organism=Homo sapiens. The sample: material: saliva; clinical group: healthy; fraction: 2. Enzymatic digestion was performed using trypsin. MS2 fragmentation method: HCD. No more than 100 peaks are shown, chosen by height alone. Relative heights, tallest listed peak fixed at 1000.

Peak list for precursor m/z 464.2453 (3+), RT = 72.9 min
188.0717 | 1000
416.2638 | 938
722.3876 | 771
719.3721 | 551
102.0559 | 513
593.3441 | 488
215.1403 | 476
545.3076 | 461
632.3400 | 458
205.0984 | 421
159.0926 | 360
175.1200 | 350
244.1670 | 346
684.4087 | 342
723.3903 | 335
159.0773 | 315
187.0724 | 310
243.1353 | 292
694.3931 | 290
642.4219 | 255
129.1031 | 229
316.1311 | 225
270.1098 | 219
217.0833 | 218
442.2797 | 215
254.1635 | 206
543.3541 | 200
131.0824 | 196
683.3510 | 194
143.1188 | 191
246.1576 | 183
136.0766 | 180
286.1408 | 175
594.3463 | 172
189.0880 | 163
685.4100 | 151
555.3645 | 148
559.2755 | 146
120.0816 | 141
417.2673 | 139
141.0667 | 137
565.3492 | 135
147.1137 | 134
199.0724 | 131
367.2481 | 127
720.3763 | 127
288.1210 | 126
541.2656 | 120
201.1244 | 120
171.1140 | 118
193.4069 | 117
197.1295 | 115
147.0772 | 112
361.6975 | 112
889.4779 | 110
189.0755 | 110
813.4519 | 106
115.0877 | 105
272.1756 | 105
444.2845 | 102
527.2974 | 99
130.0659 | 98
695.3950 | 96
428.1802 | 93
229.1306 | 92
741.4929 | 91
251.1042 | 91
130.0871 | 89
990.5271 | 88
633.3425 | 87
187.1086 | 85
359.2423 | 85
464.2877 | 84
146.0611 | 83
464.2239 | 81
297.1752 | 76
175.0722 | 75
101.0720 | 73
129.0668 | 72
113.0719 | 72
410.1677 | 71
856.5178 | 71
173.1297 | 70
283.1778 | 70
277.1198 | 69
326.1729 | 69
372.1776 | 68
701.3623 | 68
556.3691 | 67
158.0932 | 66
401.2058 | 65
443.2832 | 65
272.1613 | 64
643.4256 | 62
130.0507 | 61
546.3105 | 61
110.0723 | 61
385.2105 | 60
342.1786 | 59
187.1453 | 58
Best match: ASEITGLSSEGLAR, probability 99%
Calculated mass: 1389.7100 Da
Precursor error: +2.9 ppm
Explained intensity: 32%
Protein's organism: Homo sapiens
Ion assignments:
416.26 → y4
719.37 → y7
102.06 → imm. E
545.31 → y5
632.34 → y6
175.12 → y1
159.08 → b2
270.11 → b3-H2O
131.08 → a2
246.16 → y2
559.28 → b6
417.27 → y4 M+1
141.07 → b2-H2O
720.38 → y7 M+1
288.12 → b3
541.27 → b6-H2O
889.48 → y9
527.30 → y5-H2O
229.13 → y2-NH3
990.53 → y10
633.34 → y6 M+1
359.24 → y3
701.36 → y7-H2O
158.09 → y1-NH3
401.21 → b4
272.16 → internal ITG
546.31 → y5 M+1